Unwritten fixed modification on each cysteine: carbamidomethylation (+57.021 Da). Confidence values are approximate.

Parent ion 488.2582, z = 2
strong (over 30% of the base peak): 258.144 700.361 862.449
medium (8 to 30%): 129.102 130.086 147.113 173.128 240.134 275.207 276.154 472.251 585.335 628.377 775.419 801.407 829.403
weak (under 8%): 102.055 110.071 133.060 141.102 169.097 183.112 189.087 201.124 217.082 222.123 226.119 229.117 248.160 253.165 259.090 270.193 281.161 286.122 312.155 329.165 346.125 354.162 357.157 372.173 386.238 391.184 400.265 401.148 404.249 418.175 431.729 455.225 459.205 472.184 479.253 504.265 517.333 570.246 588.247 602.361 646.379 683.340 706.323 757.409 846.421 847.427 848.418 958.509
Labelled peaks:
ion	m/z
immonium E	102.055
y1-H2O	129.102
y1-NH3	130.086
y1	147.113
DL-CO internal	201.124
DL internal	229.117
b2-NH3	253.165
y2-H2O	258.144
b2	270.193
y2	276.154
y3	391.184
b4-NH3	455.225
b4	472.251
parent-H2O(2+)	479.253
y4	504.265
b5	585.335
b6-NH3	683.340
b6	700.361
y6	706.323
a7	801.407
b7	829.403
Shortlist:
- LRSDLDEK, 98%
Elemental formula: C40H70N12O16
Calculated monoisotopic mass: 974.5033 Da
Mass error: -1.5 ppm
Matched intensity: 61%
Bonds covered: 5 of 7
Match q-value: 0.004
Order not fixed by the main ion series: L1-R2, S3-D4

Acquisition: The digest was prepared with trypsin. MS instrument: Orbitrap Fusion Lumos.